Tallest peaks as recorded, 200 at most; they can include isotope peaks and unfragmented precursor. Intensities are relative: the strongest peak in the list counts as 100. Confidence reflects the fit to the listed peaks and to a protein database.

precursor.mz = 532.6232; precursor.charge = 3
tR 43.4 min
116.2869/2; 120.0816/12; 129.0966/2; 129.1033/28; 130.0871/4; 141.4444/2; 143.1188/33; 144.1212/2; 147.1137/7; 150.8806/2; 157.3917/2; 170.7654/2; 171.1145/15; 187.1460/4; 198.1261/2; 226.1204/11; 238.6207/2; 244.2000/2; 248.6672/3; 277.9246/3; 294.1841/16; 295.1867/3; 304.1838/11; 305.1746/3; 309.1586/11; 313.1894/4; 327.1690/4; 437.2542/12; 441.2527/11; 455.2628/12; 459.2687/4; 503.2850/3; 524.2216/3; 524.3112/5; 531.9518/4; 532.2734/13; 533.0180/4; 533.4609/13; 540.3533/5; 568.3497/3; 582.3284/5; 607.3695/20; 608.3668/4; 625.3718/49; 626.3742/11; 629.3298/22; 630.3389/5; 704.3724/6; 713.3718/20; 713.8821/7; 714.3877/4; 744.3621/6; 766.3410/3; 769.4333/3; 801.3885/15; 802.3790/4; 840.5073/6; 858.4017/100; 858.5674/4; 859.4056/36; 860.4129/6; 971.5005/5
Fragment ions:
* 120.0816 = imm(F)
* 129.1033 = y1-H2O
* 130.0871 = y1-NH3
* 143.1188 = a2
* 144.1212 = a2 13C
* 147.1137 = y1
* 171.1145 = b2
* 198.1261 = internal PQ-CO
* 226.1204 = internal PQ
* 294.1841 = y2
* 295.1867 = y2 13C
* 304.1838 = b6-H2O 2+
* 309.1586 = internal PQT-H2O
* 313.1894 = b6 2+
* 327.1690 = internal PQT
* 441.2527 = y3
* 455.2628 = internal KPQT
* 607.3695 = b6-H2O
* 625.3718 = b6
* 626.3742 = b6 13C
* 629.3298 = y5
* 630.3389 = y5 13C
* 704.3724 = y13-H2O 2+
* 713.3718 = y13 2+
* 744.3621 = y6
* 801.3885 = y7
* 858.4017 = y8
* 859.4056 = y8 13C
* 860.4129 = y8 13C2
* 971.5005 = y9
Best hit: AVKPQTLGGDSTFFK
Certainty: very high, 99%
Modifications: none | Chemical formula: C73H114N18O22 | Error: +7.7 ppm | Bond coverage: 9 of 14 | Taxon: Homo sapiens | Order taken from the database: A1-V2, K3-T6, S11-T12

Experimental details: The biological source of the sample is Homo sapiens. MS/MS fragmentation: HCD.